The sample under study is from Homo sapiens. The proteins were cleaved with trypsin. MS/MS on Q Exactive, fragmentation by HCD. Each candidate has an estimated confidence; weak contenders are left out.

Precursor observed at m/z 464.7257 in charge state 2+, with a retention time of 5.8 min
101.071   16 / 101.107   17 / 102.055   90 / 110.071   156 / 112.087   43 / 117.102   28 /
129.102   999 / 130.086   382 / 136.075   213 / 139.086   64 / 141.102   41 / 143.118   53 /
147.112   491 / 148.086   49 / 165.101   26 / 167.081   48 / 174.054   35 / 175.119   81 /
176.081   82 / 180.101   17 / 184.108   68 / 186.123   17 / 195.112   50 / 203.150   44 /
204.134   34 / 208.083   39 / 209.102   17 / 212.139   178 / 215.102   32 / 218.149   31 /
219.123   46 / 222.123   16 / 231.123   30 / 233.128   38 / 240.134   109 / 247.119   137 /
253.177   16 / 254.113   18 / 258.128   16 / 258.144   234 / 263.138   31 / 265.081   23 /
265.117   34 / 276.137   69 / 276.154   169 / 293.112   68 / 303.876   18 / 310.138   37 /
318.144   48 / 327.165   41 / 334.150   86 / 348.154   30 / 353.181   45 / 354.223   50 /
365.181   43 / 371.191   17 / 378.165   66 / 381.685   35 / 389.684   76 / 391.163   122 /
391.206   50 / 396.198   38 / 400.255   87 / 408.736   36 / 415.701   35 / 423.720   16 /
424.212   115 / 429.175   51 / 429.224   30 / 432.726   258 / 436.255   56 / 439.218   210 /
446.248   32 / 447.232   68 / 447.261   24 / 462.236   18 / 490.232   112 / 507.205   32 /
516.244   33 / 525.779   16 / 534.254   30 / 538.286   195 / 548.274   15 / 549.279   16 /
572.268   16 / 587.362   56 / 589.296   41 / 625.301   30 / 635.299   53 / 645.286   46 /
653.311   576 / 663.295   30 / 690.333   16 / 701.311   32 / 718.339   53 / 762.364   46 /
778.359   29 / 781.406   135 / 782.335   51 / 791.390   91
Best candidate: M[Oxidation]KDVYEK
Confidence in the match: 99%
Formula: C40H65N9O14S | Theoretical neutral mass: 927.4372 Da | Error: -0.3 ppm | Matched intensity: 61% | Neutral mass: 927.437 Da | Stretches of unproven order: none
Interpreted peaks: 147.112 = y1, 276.154 = y2, 439.218 = y3, 538.286 = y4, 653.311 = y5, 781.406 = y6, 391.206 = y6^2, 276.137 = b2, 391.163 = b3, 490.232 = b4, 782.335 = b6, 129.102 = y1-H2O, 130.086 = y1-NH3, 258.144 = y2-H2O, 635.299 = y5-H2O, 212.139 = b2-CH4SO, 258.128 = b2-H2O, 327.165 = b3-CH4SO, 589.296 = b5-CH4SO, 318.144 = b5-H2O^2, 718.339 = b6-CH4SO, 462.236 = a4, 432.726 = parent-CH4SO^2, 378.165 = internal-DVY, 507.205 = internal-DVYE, 101.107 = imm. K, 102.055 = imm. E, 136.075 = imm. Y